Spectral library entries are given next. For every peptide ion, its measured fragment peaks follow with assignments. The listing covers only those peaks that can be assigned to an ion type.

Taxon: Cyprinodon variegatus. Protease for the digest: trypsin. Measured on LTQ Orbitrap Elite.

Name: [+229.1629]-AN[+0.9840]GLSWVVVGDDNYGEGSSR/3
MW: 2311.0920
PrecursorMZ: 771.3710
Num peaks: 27
159.092 97 imm(W)
175.120 15 y1
230.078 9 DN internal
230.170 9 cleaved tag
273.213 13 a1
301.208 18 b1
406.205 19 y4
416.235 69 b2
473.257 18 b3
558.347 10 a4
586.340 26 b4
592.270 20 y6
645.377 16 a5
655.361 32 b5-H2O
673.372 100 b5
755.335 19 y7
831.457 54 a6
841.433 10 b6-H2O
859.450 92 b6
869.376 37 y8
930.519 16 a7
958.518 40 b7
984.397 22 y9
1057.582 15 b8
1139.427 13 y11-NH3
1156.453 47 y11
1255.509 23 y12
Probability: 99%

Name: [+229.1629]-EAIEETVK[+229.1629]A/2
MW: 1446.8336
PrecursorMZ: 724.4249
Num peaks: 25
230.170 100 cleaved tag
314.171 4 AIE internal
331.218 28 a1
359.213 41 b1
402.255 16 a2
430.250 52 b2
447.313 29 y2
515.339 13 a3
543.335 25 b3
546.380 12 y3
644.381 6 a4
647.430 16 y4
672.377 35 b4
773.422 6 a5
776.473 11 y5
801.419 29 b5
874.470 8 a6
884.457 6 b6-H2O
902.466 31 b6
905.515 13 y6
973.543 4 a7
983.521 11 b7-H2O
1001.531 10 b7
1089.636 5 y8
1447.839 59 precursor
Probability: 99%

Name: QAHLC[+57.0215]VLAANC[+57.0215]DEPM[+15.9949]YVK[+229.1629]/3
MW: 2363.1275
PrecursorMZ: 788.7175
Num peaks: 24
110.071 26 imm(H)
133.043 16 imm(C(cam))
136.076 31 imm(Y)
230.170 68 cleaved tag
319.151 15 b3-H2O
320.135 16 b3-NH3
337.162 64 b3
373.190 10 LC[+57.0215]V internal
376.275 100 y1
408.160 10 PM[+15.9949]Y internal
432.237 9 b4-H2O
450.245 24 b4
475.345 80 y2
593.250 21 b5-NH3
610.276 38 b5
638.407 77 y3
692.321 14 b6-NH3
709.344 36 b6
721.445 26 y4-CH4SO
785.439 13 y4
804.412 15 b7-H2O
805.399 11 b7-NH3
818.496 67 y5-CH4SO
822.423 24 b7
Probability: 95%

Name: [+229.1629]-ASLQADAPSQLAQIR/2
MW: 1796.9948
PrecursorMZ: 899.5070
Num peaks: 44
101.070 8 imm(Q)
175.119 29 y1
185.092 7 PS internal
200.103 7 QA internal
214.155 6 LQ-CO internal
230.170 70 cleaved tag
242.150 6 LQ internal
271.177 5 y2-NH3
273.212 29 a1
288.203 8 y2
295.140 14 PSQ-H2O internal
301.207 32 b1
313.151 21 PSQ internal
313.187 8 LQA internal
315.130 5 QAD internal
329.181 6 SLQ internal
360.244 17 a2
370.229 5 b2-H2O
388.240 49 b2
416.261 6 y3
426.234 11 PSQL internal
473.327 17 a3
487.297 6 y4
497.272 8 PSQLA internal
501.323 24 b3
600.384 8 y5
625.328 7 PSQLAQ internal
629.381 37 b4
700.416 7 b5
728.439 7 y6
797.462 5 y7-H2O
815.444 64 b6
886.482 41 b7
912.525 29 y8
965.534 6 b8-H2O
983.562 100 y9
1098.593 14 y10
1169.628 16 y11
1180.624 4 b10-H2O
1280.659 7 y12-NH3
1297.683 10 y12
1410.757 11 y13
1497.804 11 y14
1797.999 26 precursor
Probability: 99%